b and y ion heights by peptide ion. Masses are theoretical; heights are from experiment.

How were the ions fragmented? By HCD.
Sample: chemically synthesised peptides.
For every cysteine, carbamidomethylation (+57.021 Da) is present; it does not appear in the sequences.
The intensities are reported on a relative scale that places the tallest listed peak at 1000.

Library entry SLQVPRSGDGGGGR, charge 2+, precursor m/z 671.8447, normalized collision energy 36
175.119;157 y1,201.123;220 b2,232.140;14 y2,329.182;503 b3,403.205;1000 y5,428.250;60 b4,458.223;182 y10^2,499.257;20 b10^2,507.757;54 y11^2,571.787;52 y12^2
575.253;56 y7,628.329;17 y13^2,662.285;150 y8,681.404;21 b6,768.436;14 b7,915.439;40 y10,940.485;742 b9,1054.528;19 b11,1111.549;19 b12,1168.571;55 b13

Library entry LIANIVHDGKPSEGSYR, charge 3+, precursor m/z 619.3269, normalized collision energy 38
175.119;495 y1,227.175;322 b2,338.182;179 y2,398.185;80 y7^2,412.255;94 b4,482.236;173 y4,616.786;296 y11^2,666.321;138 y12^2,698.310;177 y6,795.363;1000 y7
815.403;207 y15^2,923.458;118 y8,980.480;409 y9,1095.506;283 y10,1232.565;225 y11

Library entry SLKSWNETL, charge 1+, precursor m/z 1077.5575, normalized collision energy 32
201.123;150 b2,329.218;411 b3,416.250;1000 b4,602.330;732 b5,716.373;359 b6,845.415;637 b7,877.441;930 y7,946.463;489 b8

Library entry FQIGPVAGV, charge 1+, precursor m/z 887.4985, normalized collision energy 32
118.086;32 y1,175.108;31 y2,246.145;208 y3,276.134;1000 b2,345.213;41 y4,389.218;141 b3,442.266;914 y5,446.240;162 b4,499.287;636 y6,543.293;56 b5
612.372;311 y7,642.361;145 b6,713.398;133 b7,740.430;10 y8,770.420;36 b8

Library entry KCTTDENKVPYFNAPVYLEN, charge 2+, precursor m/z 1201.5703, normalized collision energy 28
133.061;12 y1,262.103;74 y2,289.133;60 b2,375.187;56 y3,390.181;33 b3,491.228;27 b4,538.251;155 y4,606.255;147 b5,734.372;621 y6,735.298;56 b6
742.348;16 b12^2,799.369;17 b13^2,805.409;193 y7,834.888;211 b14^2,849.341;75 b7,883.414;132 b15^2,919.452;83 y8,932.949;374 b16^2,977.436;253 b8,1014.480;358 b17^2
1057.507;42 y18^2,1066.520;58 y9,1071.022;339 b18^2,1076.504;1000 b9,1135.544;325 b19^2,1173.557;31 b10,1326.636;282 y11,1336.620;62 b11,1425.705;15 y12,1483.689;20 b12
1597.732;16 b13

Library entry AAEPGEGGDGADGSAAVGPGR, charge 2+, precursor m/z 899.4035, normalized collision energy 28
143.081;29 b2,175.119;8 y1,272.124;19 b3,329.193;28 y3,386.215;161 y4,426.198;13 b5,485.283;40 y5,555.241;30 b6,556.320;26 y6,612.262;17 b7
627.357;22 y7,714.389;9 y8,715.319;10 y17^2,763.845;1000 y18^2,771.411;65 y9,828.366;41 y19^2,886.438;55 y10,957.475;14 y11,1014.496;74 y12,1129.523;21 y13
1186.545;25 y14,1243.566;92 y15,1372.609;15 y16,1412.592;15 b17,1429.630;14 y17,1526.683;53 y18

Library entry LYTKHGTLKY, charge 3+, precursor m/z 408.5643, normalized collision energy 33
182.081;1000 y1,262.658;7 y4^2,277.155;152 b2,310.176;648 y2,350.692;69 b6^2,359.698;472 y6^2,378.202;98 b3,401.216;51 b7^2,423.260;88 y3,423.745;222 y7^2
457.758;8 b8^2,474.269;878 y8^2,506.297;30 b4,521.806;27 b9^2,524.308;64 y4,555.801;589 y9^2,581.329;303 y5,700.378;94 b6,718.388;577 y6,801.425;288 b7
846.483;136 y7,914.509;11 b8,947.531;96 y8